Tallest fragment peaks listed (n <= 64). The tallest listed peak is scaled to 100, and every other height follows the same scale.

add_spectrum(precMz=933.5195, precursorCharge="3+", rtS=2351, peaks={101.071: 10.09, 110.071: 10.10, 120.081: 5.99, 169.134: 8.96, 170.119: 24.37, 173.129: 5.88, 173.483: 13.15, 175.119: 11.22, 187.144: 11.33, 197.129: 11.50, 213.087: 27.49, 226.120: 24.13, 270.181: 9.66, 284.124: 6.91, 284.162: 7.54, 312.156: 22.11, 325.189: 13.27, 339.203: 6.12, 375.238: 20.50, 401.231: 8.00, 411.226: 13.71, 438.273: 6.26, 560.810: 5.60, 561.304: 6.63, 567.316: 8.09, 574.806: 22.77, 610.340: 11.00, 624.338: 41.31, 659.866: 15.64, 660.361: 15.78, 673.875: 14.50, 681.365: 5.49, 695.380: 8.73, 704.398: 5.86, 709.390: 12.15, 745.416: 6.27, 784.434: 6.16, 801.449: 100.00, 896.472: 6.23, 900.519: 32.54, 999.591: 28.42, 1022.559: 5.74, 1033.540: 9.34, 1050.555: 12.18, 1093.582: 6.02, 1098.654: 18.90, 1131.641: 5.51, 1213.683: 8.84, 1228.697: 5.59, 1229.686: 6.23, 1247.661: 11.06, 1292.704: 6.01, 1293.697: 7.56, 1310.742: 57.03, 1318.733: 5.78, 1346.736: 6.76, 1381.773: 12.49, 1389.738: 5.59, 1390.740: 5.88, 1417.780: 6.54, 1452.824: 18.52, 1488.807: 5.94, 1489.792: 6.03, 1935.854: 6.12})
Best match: VPQIEVETHK(hib)VAAPDVVVPTLDTVR
Reliability: 0.90
Elemental formula: C125H208N32O40
Calculated monoisotopic mass: 2797.5226 Da
Intensity explained: 72%
Bond coverage: 18 of 24
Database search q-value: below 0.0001
Interpreted peaks: 175.119 (y_1 +R), 375.238 (y_3 +TV), 704.398 (y_6 +TLD), 801.449 (y_7 +P), 401.231 (y_7(2+)), 900.519 (y_8 +V), 999.591 (y_9 +V), 1098.654 (y_10 +V), 1213.683 (y_11 +D), 1310.742 (y_12 +P), 1381.773 (y_13 +A), 1452.824 (y_14 +A), 197.129 (b_2 +VP), 325.189 (b_3 +Q), 438.273 (b_4 +I), 567.316 (b_5 +E), 896.472 (b_8 +VET), 1033.540 (b_9 +H), 1247.661 (b_10 +K(hib)), 624.338 (b_10(2+)), 1346.736 (b_11 +V), 673.875 (b_11(2+)), 1417.780 (b_12 +A), 709.390 (b_12(2+)), 1488.807 (b_13 +A), 784.434 (y_7-NH3), 1292.704 (y_12-H2O), 1293.697 (y_12-NH3), 1228.697 (y_22-H2O(2+)), 169.134 (a_2), 213.087 (internal PD), 226.120 (internal PQ), 284.124 (internal APD), 312.156 (internal PDV), 339.203 (internal PQI), 411.226 (internal PDVV), 101.071 (immonium Q), 110.071 (immonium H)

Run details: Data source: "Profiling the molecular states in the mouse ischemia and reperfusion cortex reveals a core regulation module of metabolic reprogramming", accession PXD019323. Biological source: Mus musculus. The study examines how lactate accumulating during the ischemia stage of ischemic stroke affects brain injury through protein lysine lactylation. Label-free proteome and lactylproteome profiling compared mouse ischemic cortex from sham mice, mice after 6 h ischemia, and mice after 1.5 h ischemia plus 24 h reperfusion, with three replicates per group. Digested with trypsin. Data were collected with HCD fragmentation on Q Exactive Plus.